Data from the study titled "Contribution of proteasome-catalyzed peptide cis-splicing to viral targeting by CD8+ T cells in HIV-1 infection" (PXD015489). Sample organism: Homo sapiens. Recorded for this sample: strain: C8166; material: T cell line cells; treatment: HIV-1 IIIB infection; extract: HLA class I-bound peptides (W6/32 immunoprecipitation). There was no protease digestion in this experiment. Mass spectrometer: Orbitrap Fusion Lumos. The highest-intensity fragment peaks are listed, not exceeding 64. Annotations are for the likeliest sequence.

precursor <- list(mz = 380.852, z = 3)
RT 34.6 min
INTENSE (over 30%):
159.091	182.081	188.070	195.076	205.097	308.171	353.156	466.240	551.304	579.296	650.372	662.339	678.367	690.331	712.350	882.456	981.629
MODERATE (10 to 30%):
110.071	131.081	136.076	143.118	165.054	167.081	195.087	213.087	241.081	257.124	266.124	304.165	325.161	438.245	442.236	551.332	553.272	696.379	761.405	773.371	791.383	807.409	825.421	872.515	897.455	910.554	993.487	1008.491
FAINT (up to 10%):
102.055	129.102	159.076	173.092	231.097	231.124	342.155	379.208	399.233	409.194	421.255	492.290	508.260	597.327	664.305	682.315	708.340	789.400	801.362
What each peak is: a1 102.055, imm. H 110.071, imm. W 159.091, y1 205.097, a2 231.097, b2-H2O 241.081, y2 304.165, b6-NH3++ 342.155, DRH internal 409.194, DRHV internal 508.260, y4 597.327, b6-H2O 682.315, y5 712.350, y7 882.456, y8-H2O 993.487
Proposed sequence: EEGIDRHVW [confident, 99%]
Chemical formula: C50H73N15O16; Monoisotopic mass: 1139.5360 Da; Matched intensity: 23%; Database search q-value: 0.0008; Protein's organism: Homo sapiens; Observed mass: 1139.534 Da